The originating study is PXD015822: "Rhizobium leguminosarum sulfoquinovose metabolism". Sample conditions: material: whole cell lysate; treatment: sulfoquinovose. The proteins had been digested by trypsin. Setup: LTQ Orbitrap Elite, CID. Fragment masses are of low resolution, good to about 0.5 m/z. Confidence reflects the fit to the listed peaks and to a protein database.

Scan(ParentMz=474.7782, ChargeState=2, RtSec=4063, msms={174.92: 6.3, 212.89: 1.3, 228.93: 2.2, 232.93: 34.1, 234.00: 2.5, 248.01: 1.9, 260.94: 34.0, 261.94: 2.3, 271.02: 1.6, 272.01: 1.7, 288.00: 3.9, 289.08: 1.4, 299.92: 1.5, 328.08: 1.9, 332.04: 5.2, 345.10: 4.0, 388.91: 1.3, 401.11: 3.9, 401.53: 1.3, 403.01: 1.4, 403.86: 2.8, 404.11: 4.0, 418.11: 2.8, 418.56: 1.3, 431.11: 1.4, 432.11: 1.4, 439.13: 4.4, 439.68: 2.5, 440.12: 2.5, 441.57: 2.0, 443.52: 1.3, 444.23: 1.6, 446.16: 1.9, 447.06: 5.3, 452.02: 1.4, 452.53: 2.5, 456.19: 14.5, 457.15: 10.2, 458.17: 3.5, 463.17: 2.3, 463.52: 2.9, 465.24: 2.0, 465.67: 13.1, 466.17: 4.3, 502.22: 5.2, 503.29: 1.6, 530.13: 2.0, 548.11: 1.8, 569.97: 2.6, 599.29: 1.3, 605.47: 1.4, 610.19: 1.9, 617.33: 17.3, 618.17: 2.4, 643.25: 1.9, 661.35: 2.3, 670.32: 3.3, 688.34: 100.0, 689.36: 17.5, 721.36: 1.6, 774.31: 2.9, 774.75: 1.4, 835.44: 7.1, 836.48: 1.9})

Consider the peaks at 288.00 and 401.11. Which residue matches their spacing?
The distance between the peaks is 113.11, which fits the residue mass of leucine or isoleucine (L/I), 113.08.

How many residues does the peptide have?
Residues: 8.

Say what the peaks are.
688.34 (y6), 232.93 (a2), 260.94 (b2), 689.36 (y6 iso1), 617.33 (y5), 465.67 (parent-H2O++), 835.44 (y7), 174.92 (y1), 447.06 (b4), 332.04 (b3), 502.22 (y4), 288.00 (y2), 401.11 (y3), 670.32 (y6-H2O), 774.31 (b7), 418.11 (y7++), 618.17 (y5 iso1), 661.35 (b6), 530.13 (b5-H2O), 836.48 (y7 iso1), 503.29 (y4 iso1)

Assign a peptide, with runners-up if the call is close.
LFADTLLR
Reliability: very strong
Could also be: -